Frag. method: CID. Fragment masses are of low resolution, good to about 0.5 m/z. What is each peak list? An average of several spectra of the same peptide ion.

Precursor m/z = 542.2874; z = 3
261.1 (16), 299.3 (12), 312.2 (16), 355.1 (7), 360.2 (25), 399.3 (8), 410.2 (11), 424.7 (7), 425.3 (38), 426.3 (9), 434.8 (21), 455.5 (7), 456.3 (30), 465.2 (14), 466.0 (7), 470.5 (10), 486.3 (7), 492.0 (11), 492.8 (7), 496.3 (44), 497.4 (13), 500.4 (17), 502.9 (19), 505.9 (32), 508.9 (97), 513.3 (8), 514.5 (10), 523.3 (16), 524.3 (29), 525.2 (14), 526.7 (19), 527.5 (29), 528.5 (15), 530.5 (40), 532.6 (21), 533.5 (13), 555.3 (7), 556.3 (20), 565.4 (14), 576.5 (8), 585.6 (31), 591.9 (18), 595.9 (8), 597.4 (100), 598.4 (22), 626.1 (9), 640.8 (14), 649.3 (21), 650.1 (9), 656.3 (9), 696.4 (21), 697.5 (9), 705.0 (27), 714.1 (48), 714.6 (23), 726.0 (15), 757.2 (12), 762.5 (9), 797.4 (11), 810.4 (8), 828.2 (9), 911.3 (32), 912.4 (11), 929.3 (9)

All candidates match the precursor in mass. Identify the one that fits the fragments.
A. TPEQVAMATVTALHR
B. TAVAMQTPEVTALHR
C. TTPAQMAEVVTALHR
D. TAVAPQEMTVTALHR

A = TPEQVAMATVTALHR. Count the b and y ions that match: 21 for A, 10 for B, 9 for C and 14 for D.

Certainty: confident
What each peak is:
y2	312.2
y3	425.3
y4	496.3
y5	597.4
y5 2+	299.3
y6	696.4
y7	797.4
y7 2+	399.3
y8 2+	434.8
y9 2+	500.4
y11 2+	585.6
y12 2+	649.3
y13 2+	714.1
y14 2+	762.5
y14 3+	508.9
b5	555.3
b9 2+	465.2
b11 2+	565.4
b14 2+	726.0
b8-H2O	810.4
b10-H2O 2+	505.9
b4 or b9-H2O 2+	456.3
y3 iso1	426.3
y4 iso1	497.4
y5 iso1	598.4
y6 iso1	697.5